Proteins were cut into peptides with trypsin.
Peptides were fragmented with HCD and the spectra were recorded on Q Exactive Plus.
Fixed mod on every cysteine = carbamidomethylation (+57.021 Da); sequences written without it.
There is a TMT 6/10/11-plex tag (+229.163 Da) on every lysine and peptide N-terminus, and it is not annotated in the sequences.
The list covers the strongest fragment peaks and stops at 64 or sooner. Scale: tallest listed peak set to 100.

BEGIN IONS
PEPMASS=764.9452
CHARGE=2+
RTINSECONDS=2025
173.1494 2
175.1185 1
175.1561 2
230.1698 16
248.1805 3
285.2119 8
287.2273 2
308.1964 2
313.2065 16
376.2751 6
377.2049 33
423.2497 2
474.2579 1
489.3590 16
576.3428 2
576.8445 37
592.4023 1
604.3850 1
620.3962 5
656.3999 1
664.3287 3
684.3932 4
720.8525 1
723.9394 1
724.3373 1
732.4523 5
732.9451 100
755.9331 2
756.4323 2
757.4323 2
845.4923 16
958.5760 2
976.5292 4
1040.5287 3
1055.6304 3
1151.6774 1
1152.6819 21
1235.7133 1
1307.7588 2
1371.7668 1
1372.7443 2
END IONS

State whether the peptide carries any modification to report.
Yes. Modification(s): oxidation on M1.

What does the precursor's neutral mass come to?
1527.876 Da [(m/z − 1.00728) × 2].

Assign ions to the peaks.
| m/z | ion |
|---|---|
| 230.1698 | cleaved tag |
| 308.1964 | int(PPL) |
| 376.2751 | y1 |
| 377.2049 | b1 |
| 423.2497 | y6²⁺ |
| 474.2579 | b2 |
| 489.3590 | y2 |
| 576.8445 | y9²⁺ |
| 604.3850 | y3 |
| 620.3962 | b4-CH4SO |
| 656.3999 | a4 |
| 684.3932 | b4 |
| 732.9451 | p-CH4SO²⁺ |
| 755.9331 | p-H2O²⁺ |
| 756.4323 | p-NH3²⁺ |
| 845.4923 | y6 |
| 958.5760 | y7 |
| 976.5292 | b8-CH4SO |
| 1040.5287 | b8 |
| 1055.6304 | y8 |
| 1152.6819 | y9 |

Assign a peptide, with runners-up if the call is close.
1) M[Oxidation]PPLPGSDLK: 0.99

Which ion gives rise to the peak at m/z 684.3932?
Peak m/z 684.3932 -> b4: the first 4 residues (MPPL), charge 1+.

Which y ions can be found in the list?
y1, y2, y3, y6, y7, y8 and y9.

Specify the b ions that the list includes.
b1, b2, b4 and b8.

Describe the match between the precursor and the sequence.
Calculated m/z 764.9441 implies an error of +1.4 ppm.